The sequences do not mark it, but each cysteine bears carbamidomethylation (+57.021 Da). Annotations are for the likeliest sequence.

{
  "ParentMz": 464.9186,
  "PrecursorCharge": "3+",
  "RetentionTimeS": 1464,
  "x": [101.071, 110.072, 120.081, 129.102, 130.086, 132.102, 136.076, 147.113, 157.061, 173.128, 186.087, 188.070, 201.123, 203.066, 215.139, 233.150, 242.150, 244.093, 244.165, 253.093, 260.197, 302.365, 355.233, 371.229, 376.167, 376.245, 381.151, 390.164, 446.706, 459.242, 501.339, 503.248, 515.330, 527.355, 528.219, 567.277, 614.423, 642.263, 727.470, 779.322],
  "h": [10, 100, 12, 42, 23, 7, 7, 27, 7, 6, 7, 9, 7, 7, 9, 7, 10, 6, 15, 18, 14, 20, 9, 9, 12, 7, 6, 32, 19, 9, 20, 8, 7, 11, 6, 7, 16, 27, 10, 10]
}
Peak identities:
| m/z | ion |
|---|---|
| 110.072 | immonium H |
| 129.102 | y1-H2O |
| 390.164 | b6²⁺ |
| 147.113 | y1 |
| 642.263 | b5 |
| 130.086 | y1-NH3 |
| 501.339 | y4 |
| 446.706 | b7²⁺ |
| 253.093 | b2 |
| 614.423 | y5 |
| 260.197 | y2 |
| 120.081 | immonium F |
| 101.071 | immonium Q |
| 779.322 | b6 |
| 242.150 | int(IQ) |
| 371.229 | y3-NH3 |
| 355.233 | int(LIQ) |
| 459.242 | precursor-NH3³⁺ |
| 503.248 | b8²⁺ |
| 376.245 | y6²⁺ |
| 567.277 | b9²⁺ |
| 528.219 | b4 |
| 244.093 | int(DQ) |
| 381.151 | b3 |
Suggested sequence: HDQFNHLIQLK
P(correct): 0.99
Mods: none
Monoisotopic mass: 1391.7310 Da
Precursor mass error: +2.1 ppm
Matched intensity: 75%
From protein: Outer-membrane lipoprotein LolB (lolB, A0A128STQ0)
Residues: 148-158
Taxon: Legionella pneumophila
Observed mass: 1391.734 Da

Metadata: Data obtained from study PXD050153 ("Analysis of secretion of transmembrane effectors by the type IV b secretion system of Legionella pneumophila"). The material is from Legionella pneumophila. Proteins were proteolysed with trypsin. Data were collected with HCD fragmentation on Q Exactive.